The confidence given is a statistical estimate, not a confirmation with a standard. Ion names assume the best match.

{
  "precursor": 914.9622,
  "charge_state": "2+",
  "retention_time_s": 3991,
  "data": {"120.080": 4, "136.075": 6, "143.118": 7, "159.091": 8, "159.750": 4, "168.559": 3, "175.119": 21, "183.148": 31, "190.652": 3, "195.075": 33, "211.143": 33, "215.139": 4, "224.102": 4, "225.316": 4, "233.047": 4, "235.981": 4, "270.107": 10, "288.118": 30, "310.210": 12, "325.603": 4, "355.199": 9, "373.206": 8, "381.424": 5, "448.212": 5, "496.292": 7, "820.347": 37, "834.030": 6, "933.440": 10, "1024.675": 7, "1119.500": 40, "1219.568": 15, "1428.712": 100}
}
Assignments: 159.091 = immonium W, 175.119 = y1, 183.148 = int. IP-CO, 211.143 = int. IP, 270.107 = b3-H2O, 288.118 = b3, 310.210 = int. PIV, 448.212 = y4, 496.292 = int. PIVW, 820.347 = y8, 933.440 = y9, 1119.500 = y10, 1428.712 = y13
Call: ETGIPIVWIGSNNGTDR, 90%
Modified residues: none | Theoretical neutral mass: 1827.9115 Da | Precursor mass error: -0.9 ppm | Backbone bonds with an ion: 7 of 16

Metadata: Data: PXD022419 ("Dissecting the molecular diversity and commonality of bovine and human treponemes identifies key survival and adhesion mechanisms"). Experimental condition: material: cell pellet. Proteolysis was carried out with trypsin. Instrument: Q Exactive.